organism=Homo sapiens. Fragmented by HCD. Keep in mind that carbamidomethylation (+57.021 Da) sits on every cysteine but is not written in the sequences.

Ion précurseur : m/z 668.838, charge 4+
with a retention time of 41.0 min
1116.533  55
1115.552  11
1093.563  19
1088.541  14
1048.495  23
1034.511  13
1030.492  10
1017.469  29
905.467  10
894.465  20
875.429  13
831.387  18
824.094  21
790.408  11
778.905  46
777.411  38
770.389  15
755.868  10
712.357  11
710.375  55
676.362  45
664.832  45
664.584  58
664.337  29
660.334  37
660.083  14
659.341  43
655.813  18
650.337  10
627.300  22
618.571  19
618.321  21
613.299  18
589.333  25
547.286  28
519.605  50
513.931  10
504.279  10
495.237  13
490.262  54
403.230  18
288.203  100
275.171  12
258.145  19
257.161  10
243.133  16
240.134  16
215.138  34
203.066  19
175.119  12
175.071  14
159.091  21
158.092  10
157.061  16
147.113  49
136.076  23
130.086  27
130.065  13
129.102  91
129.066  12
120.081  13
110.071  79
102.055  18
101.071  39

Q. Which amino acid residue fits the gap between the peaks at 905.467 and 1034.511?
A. Gap of 129.044 observed, consistent with residue mass 129.043 for glutamate (E).

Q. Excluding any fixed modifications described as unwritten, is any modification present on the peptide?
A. Yes, the peptide has deamidation on N2.

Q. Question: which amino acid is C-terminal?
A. Residue: lysine (K).

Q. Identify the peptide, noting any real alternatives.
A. SN(+0.98)TEERLWVHGLSKEQTSVSGAQK (99%)

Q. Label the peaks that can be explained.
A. imm. Q 101.07 | imm. E 102.06 | imm. H 110.07 | internal GA 129.07 | y1-H2O 129.10 | y1-NH3 130.09 | y1 147.11 | imm. W 159.09 | a2 175.07 | b2 203.07 | y2-H2O 257.16 | y2-NH3 258.15 | y2 275.17 | y4 403.23 | y5 490.26 | y15+++ 519.61 | y6 589.33 | y22++++ 618.32 | y22++++ isotope 618.57 | b10++ 627.30 | b11++ 655.81 | y7-NH3 659.34 | prec-H2O++++ 664.34 | prec-NH3++++ 664.58 | prec-NH3++++ isotope 664.83 | y7 676.36 | y14++ 710.38 | b12++ 712.36 | b13++ 755.87 | y15-NH3++ 770.39 | y8 777.41 | y15++ 778.91 | y21+++ 790.41 | y22+++ 824.09 | b7 831.39 | b15-H2O++ 875.43 | y9 905.47 | b8 1017.47 | y10 1034.51 | a9 1088.54 | b9 1116.53